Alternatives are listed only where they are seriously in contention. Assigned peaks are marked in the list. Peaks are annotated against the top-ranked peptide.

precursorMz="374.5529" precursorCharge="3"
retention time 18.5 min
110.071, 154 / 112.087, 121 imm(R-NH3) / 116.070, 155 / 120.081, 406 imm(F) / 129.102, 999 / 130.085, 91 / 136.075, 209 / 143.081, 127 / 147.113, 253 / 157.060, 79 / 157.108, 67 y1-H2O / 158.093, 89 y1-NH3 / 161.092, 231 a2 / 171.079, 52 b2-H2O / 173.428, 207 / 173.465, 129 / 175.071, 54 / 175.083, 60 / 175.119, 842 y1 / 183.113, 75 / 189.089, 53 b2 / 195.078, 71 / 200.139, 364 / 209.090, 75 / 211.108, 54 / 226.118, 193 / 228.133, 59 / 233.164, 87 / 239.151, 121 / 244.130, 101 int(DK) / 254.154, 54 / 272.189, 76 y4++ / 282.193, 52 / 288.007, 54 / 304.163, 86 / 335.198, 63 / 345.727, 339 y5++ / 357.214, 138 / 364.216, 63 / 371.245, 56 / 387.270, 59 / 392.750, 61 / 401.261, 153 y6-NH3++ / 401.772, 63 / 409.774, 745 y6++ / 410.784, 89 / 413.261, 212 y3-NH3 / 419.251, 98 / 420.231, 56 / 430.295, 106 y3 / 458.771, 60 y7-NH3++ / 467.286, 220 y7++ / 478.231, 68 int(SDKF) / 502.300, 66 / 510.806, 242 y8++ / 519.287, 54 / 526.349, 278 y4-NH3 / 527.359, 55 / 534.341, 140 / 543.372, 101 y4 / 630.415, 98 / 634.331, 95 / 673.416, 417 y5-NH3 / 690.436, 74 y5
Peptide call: TSDKFIVRR
Match probability: 99%
Mods: none
Matched intensity: 50%
Bond coverage: 7 of 8
From protein: Large ribosomal subunit protein uL2 (rplB, Q8RIF8)
Protein positions: 264-272
Protein's organism: Fusobacterium nucleatum
Neutral mass: 1120.637 Da

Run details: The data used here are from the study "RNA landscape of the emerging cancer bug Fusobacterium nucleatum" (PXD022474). The sample comes from Fusobacterium nucleatum subsp. nucleatum ATCC 23726. Recorded for this sample: strain: ATCC 23726. The proteins were cleaved with trypsin. Spectra were acquired by HCD fragmentation; the instrument was Orbitrap Fusion.